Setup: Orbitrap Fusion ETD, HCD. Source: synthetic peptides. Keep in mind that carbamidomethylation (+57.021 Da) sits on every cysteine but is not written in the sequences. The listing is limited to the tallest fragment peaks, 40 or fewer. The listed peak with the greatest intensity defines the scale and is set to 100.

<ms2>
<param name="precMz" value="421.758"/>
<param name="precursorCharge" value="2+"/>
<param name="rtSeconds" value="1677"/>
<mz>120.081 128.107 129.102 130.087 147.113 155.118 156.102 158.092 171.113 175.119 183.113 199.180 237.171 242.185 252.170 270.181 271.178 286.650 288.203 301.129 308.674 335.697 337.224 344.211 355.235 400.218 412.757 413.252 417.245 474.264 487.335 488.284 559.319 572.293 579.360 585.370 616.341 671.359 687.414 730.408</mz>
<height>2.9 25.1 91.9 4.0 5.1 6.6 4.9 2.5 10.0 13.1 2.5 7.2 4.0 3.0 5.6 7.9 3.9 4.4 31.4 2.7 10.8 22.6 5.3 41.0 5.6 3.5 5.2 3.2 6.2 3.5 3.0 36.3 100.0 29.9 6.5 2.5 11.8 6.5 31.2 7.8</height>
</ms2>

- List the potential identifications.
  [Acetyl]-IKAAEIR (prob. 90%)

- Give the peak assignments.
  128.107 = a1+; 156.102 = b1+; 158.092 = y1-NH3+; 175.119 = y1+; 271.178 = y2-NH3+; 288.203 = y2+; 335.697 = y6-NH3++; 337.224 = b3-H2O+; 344.211 = y6++; 355.235 = b3+; 400.218 = y3-NH3+; 412.757 = precursor-H2O++; 417.245 = y3+; 488.284 = y4+; 559.319 = y5+; 687.414 = y6+

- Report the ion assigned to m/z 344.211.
  At m/z 344.211: y6++, corresponding to the last 6 residues (KAAEIR), charge 2+.

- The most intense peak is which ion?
  It is y5+ at m/z 559.319: the last 5 residues (AAEIR), charge 1+.